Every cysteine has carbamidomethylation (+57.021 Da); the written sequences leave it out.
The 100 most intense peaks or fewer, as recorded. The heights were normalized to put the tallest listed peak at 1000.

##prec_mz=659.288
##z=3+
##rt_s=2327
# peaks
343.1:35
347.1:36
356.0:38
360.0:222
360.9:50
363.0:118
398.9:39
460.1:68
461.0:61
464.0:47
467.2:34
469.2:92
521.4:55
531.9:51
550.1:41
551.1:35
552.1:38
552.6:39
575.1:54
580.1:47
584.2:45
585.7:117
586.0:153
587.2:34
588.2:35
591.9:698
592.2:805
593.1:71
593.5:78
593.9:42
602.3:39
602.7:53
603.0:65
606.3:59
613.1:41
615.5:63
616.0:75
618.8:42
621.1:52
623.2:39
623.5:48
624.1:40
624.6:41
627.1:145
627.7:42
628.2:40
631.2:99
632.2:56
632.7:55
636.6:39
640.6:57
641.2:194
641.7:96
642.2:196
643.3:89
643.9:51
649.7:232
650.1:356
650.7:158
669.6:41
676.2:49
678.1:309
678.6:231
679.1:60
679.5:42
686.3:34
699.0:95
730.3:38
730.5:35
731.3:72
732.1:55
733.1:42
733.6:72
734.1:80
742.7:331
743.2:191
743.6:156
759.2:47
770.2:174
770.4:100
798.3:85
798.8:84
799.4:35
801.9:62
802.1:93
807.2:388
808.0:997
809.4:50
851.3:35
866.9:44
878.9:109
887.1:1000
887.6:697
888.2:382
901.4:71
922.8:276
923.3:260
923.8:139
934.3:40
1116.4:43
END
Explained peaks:
347.1  y3
650.1  y11^2
678.6  y12^2
742.7  y13^2
807.2  y14^2
887.1  y15^2
592.2  y15^3
922.8  y16^2
363.0  b3
621.1  b5
798.3  y14-H2O^2
586.0  y10^2 or y15-H2O^3
Proposed peptide: MACEEGQEDHLTDLATR
Certainty: almost certain
Chemical formula: C78H126N24O32S2
Theoretical neutral mass: 1974.8411 Da
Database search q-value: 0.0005
Observed mass: 1974.842 Da

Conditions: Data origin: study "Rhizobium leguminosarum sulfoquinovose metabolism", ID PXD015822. Origin (species): Rhizobium cf. leguminosarum. Conditions of this sample: material: whole cell lysate; treatment: sulfoquinovose. The protease here was trypsin. Acquisition: CID on LTQ Orbitrap Elite. Fragment m/z values are accurate only to about 0.5.